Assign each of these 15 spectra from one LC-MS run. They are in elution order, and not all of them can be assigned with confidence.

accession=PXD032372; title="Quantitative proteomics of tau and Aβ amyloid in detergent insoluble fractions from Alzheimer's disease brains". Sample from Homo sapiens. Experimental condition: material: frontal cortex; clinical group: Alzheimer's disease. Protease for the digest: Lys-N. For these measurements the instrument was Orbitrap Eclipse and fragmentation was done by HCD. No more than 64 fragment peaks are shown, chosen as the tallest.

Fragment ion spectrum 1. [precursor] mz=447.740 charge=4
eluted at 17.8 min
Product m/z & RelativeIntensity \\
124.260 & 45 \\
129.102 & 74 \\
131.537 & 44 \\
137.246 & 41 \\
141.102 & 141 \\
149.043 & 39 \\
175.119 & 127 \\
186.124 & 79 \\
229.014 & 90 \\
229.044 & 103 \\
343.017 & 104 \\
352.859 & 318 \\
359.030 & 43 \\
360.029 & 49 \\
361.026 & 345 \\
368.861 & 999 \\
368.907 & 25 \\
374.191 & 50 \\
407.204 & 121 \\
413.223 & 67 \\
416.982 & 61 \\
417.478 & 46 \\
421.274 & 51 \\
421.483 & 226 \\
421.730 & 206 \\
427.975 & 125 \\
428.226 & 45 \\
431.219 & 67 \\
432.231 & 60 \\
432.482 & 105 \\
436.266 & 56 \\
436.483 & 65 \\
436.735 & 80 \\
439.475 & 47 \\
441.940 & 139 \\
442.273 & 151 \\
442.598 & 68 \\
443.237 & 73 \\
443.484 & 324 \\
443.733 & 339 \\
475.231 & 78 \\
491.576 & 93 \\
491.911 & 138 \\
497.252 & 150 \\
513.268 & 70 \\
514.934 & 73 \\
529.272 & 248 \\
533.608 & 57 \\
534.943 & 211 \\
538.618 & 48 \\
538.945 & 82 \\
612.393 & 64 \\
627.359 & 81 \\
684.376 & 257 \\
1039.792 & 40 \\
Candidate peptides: no confident match

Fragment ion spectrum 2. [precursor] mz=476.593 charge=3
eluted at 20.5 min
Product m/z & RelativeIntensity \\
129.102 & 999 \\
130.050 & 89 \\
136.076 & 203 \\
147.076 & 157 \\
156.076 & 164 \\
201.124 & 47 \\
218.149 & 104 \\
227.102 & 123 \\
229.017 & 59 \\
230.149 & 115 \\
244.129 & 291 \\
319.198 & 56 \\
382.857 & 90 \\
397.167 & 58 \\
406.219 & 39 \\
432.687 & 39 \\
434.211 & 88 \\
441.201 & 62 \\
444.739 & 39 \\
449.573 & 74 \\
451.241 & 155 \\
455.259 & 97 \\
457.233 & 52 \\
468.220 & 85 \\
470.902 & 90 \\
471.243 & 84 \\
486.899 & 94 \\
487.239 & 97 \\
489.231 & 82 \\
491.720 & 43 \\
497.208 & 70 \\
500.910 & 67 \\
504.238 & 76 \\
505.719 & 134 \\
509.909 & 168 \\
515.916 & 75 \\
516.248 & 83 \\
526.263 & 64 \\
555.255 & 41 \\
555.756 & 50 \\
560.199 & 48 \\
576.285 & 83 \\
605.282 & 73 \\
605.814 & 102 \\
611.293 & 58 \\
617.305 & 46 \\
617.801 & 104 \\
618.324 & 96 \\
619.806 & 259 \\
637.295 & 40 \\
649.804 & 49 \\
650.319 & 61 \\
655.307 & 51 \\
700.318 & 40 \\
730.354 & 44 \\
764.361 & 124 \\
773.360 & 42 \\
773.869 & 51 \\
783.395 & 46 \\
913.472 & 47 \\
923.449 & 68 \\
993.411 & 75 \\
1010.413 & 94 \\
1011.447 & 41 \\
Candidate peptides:
  KKQIM[Oxidation]KEIQEH: 90%
Labelled peaks: 156.076 y1 +H, 526.263 y4 +IQE, 655.307 y5 +E, 783.395 y6 +K, 129.102 b2²⁺ +KK, 637.295 y5-H2O, 455.259 prec-CH4SO³⁺

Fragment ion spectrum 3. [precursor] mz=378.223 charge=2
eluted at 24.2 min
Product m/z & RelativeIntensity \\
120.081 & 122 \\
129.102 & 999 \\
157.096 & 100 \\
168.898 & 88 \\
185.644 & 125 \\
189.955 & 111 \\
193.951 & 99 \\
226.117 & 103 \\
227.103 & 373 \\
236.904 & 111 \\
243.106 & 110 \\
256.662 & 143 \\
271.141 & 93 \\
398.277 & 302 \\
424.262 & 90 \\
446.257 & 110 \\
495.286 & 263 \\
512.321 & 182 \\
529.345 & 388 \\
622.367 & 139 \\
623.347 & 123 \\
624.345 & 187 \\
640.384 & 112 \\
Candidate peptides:
  KIGVNQP: 65%
Labelled peaks: 398.277 b4, 512.321 b5 +N, 256.662 b5²⁺, 640.384 b6 +Q, 226.117 y2-H2O, 227.103 y2-NH3, 495.286 b5-NH3, 622.367 b6-H2O, 623.347 b6-NH3, 271.141 int(GVN)

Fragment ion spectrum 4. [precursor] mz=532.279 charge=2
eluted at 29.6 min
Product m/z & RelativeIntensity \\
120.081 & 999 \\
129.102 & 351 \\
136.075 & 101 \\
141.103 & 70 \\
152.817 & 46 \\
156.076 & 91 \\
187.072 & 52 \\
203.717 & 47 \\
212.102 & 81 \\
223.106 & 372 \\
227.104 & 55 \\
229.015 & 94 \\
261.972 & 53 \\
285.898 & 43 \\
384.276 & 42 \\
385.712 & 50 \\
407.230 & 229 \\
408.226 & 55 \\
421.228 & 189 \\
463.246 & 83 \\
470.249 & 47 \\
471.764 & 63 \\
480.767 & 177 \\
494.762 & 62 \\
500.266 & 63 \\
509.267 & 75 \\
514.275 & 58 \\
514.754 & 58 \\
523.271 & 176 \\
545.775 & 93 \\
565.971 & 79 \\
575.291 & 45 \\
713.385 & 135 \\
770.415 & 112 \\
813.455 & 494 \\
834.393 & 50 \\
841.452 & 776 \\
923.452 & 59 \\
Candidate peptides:
  KRELGEGAFG: 85%
Labelled peaks: 223.106 y2 +FG, 713.385 b6, 770.415 b7 +G, 385.712 b7²⁺, 841.452 b8 +A, 421.228 b8²⁺, 494.762 b9²⁺ +F, 813.455 a8, 523.271 prec-H2O²⁺, 187.072 int(GE), 120.081 F immonium

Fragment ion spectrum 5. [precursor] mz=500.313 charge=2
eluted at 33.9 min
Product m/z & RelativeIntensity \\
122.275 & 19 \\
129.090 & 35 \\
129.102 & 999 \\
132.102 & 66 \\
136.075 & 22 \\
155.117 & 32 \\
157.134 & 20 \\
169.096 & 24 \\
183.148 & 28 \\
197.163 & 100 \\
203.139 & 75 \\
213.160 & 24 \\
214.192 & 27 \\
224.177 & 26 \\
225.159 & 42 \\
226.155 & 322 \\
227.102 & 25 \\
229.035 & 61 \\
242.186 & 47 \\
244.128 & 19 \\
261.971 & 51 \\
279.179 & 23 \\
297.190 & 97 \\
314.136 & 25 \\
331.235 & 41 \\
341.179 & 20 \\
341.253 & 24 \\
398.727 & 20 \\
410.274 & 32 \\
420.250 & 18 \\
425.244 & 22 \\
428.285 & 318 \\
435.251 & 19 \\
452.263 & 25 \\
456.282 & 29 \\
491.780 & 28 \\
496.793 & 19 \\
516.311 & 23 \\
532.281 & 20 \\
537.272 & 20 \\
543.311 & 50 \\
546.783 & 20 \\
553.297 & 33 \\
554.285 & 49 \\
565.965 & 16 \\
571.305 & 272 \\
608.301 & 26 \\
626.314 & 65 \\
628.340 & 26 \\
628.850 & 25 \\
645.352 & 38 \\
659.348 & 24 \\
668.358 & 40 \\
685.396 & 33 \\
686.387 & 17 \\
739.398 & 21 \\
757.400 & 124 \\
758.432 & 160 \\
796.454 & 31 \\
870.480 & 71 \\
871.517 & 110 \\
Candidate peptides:
  KIQEAVKAL: 90%
  KILEIRDL: 5%
Different peptides fit this precursor.
Labelled peaks for the leading candidate: 132.102 y1 +L, 203.139 y2 +A, 331.235 y3 +K, 758.432 y7, 871.517 y8 +I, 242.186 b2 +KI, 224.177 b2-H2O, 225.159 b2-NH3, 553.297 b5-NH3, 214.192 a2
Probable second peptide in the scan: KIVDDPKAL, 2+, precursor 499.80. Ions: 341.253 b3, 428.285 y4, 456.282 b4, 543.311 y5, 571.305 b5, 668.358 b6, 796.454 b7

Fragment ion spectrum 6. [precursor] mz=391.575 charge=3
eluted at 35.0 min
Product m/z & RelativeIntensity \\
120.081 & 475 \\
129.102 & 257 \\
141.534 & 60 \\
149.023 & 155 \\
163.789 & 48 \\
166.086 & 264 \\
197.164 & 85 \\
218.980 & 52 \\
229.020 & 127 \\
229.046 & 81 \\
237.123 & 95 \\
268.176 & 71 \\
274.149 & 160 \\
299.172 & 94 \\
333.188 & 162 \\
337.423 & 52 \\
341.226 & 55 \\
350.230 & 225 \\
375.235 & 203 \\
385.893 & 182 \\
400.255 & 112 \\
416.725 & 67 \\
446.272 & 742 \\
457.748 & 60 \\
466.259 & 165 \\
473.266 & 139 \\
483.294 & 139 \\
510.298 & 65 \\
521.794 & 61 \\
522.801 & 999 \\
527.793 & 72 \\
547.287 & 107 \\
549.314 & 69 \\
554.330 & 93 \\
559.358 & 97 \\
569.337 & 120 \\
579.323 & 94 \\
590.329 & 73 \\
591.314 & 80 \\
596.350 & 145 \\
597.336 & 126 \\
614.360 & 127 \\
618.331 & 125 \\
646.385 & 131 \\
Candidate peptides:
  KRLESLASRL: 99%
Labelled peaks: 375.235 y3 +SRL, 446.272 y4 +A, 559.358 y5 +L, 646.385 y6 +S, 614.360 b5, 268.176 b2-NH3, 510.298 b4-NH3, 596.350 b5-H2O, 597.336 b5-NH3, 299.172 b5-NH3²⁺, 385.893 prec-NH3³⁺

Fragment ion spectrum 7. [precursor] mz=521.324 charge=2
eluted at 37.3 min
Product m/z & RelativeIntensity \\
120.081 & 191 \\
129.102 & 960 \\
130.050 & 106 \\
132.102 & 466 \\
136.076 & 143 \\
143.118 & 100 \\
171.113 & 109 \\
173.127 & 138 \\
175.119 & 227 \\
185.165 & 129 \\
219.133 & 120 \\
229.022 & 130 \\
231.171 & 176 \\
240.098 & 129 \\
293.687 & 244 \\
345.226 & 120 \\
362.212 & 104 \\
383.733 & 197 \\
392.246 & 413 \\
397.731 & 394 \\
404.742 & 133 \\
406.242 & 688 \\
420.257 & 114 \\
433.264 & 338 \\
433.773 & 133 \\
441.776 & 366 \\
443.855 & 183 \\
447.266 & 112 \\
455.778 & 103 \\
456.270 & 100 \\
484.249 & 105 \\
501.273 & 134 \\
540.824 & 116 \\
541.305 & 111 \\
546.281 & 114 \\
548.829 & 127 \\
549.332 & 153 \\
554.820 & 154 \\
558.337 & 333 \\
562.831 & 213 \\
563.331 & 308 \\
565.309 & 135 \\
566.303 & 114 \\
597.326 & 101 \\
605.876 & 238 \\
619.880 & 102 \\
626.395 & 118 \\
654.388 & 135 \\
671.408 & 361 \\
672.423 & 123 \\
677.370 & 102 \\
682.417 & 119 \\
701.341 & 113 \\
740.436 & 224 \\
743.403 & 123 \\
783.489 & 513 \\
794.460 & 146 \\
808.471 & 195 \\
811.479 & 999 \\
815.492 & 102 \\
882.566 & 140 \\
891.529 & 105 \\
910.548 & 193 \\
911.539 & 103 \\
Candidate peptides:
  KRLVENAVL: 70%
Labelled peaks: 132.102 y1 +L, 231.171 y2 +V, 626.395 b5, 740.436 b6 +N, 811.479 b7 +A, 406.242 b7²⁺, 910.548 b8 +V, 455.778 b8²⁺, 362.212 b6-NH3²⁺, 794.460 b7-NH3, 397.731 b7-NH3²⁺, 447.266 b8-NH3²⁺

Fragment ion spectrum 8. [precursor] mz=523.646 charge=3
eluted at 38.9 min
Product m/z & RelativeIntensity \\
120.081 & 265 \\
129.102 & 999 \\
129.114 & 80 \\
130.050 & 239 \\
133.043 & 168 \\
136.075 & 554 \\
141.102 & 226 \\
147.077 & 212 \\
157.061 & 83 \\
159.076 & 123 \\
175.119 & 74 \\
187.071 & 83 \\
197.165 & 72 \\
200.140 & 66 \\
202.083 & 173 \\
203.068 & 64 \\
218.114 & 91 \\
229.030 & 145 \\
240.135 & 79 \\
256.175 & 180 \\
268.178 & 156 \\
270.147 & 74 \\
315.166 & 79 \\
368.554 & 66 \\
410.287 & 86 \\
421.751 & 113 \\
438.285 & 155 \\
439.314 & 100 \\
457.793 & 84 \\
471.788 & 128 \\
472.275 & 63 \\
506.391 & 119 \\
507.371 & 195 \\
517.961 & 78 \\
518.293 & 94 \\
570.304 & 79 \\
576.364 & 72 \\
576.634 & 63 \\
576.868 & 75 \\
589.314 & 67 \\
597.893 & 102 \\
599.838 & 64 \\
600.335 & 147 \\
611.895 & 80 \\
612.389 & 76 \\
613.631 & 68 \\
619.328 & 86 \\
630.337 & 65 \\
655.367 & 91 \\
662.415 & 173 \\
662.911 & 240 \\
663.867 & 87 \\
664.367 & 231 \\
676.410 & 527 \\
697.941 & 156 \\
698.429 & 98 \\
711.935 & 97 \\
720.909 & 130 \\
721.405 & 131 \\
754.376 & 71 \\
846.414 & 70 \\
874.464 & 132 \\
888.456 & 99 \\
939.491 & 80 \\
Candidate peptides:
  KGIRRIVAVTGAEAQ: 90%
Labelled peaks: 147.077 y1 +Q, 218.114 y2 +A, 720.909 y14²⁺, 576.364 b11²⁺, 611.895 b12²⁺ +A, 676.410 b13²⁺ +E, 711.935 b14²⁺ +A, 130.050 y1-NH3, 141.102 b3-H2O²⁺, 438.285 b4-NH3, 517.961 prec-NH3³⁺, 129.114 R immonium, 518.293 prec-NH3³⁺ 13C, 576.868 b11²⁺ 13C, 721.405 y14²⁺ 13C

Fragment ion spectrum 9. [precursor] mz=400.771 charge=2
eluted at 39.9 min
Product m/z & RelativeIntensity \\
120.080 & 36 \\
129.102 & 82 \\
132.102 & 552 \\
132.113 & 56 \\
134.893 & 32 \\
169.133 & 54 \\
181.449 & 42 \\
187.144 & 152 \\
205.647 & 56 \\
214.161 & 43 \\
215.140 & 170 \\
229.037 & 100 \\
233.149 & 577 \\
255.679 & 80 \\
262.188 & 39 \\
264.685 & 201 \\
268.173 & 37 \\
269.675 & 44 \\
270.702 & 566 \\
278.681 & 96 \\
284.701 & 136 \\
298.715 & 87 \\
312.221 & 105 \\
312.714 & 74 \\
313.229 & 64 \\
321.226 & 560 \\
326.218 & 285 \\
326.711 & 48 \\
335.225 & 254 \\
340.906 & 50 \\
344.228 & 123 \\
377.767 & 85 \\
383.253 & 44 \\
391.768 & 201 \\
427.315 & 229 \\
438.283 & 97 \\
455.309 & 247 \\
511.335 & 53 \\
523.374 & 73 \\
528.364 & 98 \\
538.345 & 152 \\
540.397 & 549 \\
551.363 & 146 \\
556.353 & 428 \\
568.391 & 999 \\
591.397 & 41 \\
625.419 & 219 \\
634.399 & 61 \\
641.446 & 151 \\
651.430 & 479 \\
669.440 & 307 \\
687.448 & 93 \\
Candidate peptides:
  KRGILTL: 25%
  KRVALTI: 5%
Different peptides fit this precursor.
Labelled peaks for the leading candidate: 132.102 y1 +L, 233.149 y2 +T, 455.309 b4, 568.391 b5 +L, 284.701 b5²⁺, 669.440 b6 +T, 335.225 b6²⁺, 215.140 y2-H2O, 268.173 b2-NH3, 438.283 b4-NH3, 551.363 b5-NH3, 651.430 b6-H2O, 326.218 b6-H2O²⁺, 326.711 b6-NH3²⁺, 427.315 a4, 540.397 a5, 641.446 a6, 391.768 prec-H2O²⁺

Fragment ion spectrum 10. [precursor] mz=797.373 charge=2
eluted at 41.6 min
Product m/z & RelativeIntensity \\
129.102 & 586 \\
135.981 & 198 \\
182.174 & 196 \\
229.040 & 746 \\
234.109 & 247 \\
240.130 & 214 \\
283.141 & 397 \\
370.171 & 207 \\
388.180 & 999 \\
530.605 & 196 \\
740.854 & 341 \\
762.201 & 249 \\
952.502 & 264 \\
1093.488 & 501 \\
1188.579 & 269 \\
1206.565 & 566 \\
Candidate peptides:
  KQAEETYENIPGQS: 60%
Labelled peaks: 234.109 y2 +QS, 388.180 y4 +PG, 1093.488 b9, 1206.565 b10 +I, 370.171 y4-H2O, 240.130 b2-NH3, 283.141 int(PGQ)

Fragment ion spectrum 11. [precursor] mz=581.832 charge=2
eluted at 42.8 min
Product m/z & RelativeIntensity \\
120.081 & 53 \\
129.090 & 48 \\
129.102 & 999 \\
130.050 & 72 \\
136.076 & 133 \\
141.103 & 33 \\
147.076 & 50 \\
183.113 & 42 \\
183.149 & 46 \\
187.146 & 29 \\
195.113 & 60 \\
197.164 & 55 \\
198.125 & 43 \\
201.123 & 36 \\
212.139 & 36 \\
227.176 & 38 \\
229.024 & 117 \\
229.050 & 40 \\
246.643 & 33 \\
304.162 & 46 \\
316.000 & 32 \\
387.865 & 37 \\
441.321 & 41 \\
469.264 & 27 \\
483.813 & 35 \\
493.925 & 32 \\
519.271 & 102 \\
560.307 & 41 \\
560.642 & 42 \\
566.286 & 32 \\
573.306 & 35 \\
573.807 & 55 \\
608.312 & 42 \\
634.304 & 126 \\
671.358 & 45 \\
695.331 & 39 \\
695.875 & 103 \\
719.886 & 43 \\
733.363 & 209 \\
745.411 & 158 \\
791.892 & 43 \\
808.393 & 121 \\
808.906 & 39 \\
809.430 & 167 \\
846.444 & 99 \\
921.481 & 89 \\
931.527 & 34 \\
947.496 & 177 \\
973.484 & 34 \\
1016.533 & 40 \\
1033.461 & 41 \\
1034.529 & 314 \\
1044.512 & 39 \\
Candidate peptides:
  KLLAEFASRQ: 85%
Labelled peaks: 147.076 y1 +Q, 608.312 y5, 808.393 y7 +AE, 921.481 y8 +L, 130.050 y1-NH3, 1016.533 y9-H2O, 120.081 F immonium
Probable second peptide in the scan: KSTLVDALC[Carbamidomethyl]R, 2+, precursor 581.82. Ions: 519.271 y4, 733.363 y6, 846.444 y7, 947.496 y8, 1034.529 y9

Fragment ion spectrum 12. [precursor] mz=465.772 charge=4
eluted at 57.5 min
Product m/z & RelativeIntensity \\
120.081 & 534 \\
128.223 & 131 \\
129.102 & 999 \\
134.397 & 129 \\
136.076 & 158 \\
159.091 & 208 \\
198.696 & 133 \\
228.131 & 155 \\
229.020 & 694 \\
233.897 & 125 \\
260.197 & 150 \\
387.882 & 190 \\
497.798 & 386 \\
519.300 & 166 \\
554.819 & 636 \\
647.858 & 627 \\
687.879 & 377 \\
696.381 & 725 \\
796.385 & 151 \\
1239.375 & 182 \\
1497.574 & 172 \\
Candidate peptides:
  KLNIPWNHIRLQRTA: 90%
Labelled peaks: 497.798 y8²⁺, 554.819 y9²⁺ +N, 647.858 y10²⁺ +W, 696.381 y11²⁺ +P, 687.879 y11-NH3²⁺, 159.091 W immonium

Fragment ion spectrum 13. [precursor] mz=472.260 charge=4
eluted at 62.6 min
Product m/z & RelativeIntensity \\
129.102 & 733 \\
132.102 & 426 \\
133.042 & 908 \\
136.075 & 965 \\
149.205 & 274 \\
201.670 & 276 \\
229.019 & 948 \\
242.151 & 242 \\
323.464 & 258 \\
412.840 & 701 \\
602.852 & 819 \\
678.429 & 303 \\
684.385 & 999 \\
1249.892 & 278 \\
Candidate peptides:
  KLHSLVKPSVDYVC[Carbamidomethyl]QL: 90%
Labelled peaks: 132.102 y1 +L, 678.429 b6, 602.852 b11²⁺, 684.385 b12²⁺ +Y, 242.151 y2-H2O, 133.042 C(cam) immonium, 136.075 Y immonium

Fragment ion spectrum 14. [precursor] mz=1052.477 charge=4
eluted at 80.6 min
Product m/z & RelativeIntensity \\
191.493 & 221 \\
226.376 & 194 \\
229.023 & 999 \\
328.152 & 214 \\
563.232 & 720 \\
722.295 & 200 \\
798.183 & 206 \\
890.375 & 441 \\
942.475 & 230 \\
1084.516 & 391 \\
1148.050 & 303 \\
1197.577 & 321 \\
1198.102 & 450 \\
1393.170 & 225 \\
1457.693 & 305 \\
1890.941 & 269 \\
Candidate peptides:
  KYFTC[Carbamidomethyl]DEGHGIFVRQSQIQVFEDGADTTSPETPDSSAS: 60%
Labelled peaks: 563.232 y6, 890.375 y9 +PET, 1148.050 b19²⁺, 1197.577 b20²⁺ +V, 1393.170 b23²⁺ +FED, 328.152 int(PET)

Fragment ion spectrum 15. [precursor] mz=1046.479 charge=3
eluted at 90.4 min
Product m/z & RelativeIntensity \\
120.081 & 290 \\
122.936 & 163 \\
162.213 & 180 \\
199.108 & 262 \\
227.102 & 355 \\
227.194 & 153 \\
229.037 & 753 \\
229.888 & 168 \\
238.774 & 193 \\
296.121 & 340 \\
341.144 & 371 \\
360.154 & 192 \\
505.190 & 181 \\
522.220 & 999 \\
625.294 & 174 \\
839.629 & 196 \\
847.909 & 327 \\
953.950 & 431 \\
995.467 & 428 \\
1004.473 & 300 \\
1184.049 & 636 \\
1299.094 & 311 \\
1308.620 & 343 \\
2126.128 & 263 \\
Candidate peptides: unknown